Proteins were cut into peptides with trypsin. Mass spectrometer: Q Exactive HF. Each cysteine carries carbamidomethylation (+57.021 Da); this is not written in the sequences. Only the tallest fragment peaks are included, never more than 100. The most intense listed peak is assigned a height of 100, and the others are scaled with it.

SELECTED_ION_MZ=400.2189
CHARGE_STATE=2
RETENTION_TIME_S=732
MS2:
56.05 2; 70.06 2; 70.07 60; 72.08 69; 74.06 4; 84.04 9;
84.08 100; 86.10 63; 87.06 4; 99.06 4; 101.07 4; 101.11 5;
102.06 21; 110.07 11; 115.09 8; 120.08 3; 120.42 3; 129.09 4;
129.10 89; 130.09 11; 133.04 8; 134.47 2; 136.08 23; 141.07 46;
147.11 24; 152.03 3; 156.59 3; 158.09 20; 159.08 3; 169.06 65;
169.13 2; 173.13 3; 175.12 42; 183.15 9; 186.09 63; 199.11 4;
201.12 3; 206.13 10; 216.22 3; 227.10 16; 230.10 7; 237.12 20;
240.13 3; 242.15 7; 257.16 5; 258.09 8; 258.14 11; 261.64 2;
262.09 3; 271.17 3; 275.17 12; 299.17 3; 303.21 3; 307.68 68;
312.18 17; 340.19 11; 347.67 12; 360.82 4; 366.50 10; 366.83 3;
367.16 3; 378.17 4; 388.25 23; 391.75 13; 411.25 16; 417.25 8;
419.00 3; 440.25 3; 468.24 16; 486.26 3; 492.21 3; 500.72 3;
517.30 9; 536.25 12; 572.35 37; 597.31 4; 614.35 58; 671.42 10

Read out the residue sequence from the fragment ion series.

The precursor ion at m/z 400.2189 carries charge 2+, so its neutral mass is 798.423 Da.

y ladder as read from the C-terminus, with water plus a proton (19.018) as the base:
y1 147.11: +128.09 = K
y2 275.17: +128.06 = Q
y3 388.25: +113.08 = L/I
y4 517.30: +129.05 = E
y5 614.35: +97.05 = P
End of the y ladder to MH+: 185.08 = perhaps A + N, or G + Q (order unknown)

From these steps alone: [185.08 Da]PELQK. Mass does not tell L from I, so L stands for either.

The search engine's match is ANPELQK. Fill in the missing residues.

The gap of 185.08 is AN, calculated 185.080.
Its calculated mass is 798.424 Da, and the precursor gives 798.423.

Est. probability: 0.99
Assignments:
* 70.07 = Imm-P
* 84.04 = Imm-E-H2O
* 84.08 = Imm-K-NH3
* 86.10 = Imm-L/I
* 87.06 = Imm-N
* 101.07 = Imm-Q
* 101.11 = Imm-K
* 102.06 = Imm-E
* 129.10 = y1-H2O
* 130.09 = y1-NH3
* 147.11 = y1
* 158.09 = a2
* 169.06 = b2-NH3
* 186.09 = b2
* 257.16 = y2-H2O
* 258.14 = y2-NH3
* 275.17 = y2
* 299.17 = y5-NH3++
* 307.68 = y5++
* 340.19 = int PEL
* 388.25 = y3
* 468.24 = int PELQ
* 517.30 = y4
* 614.35 = y5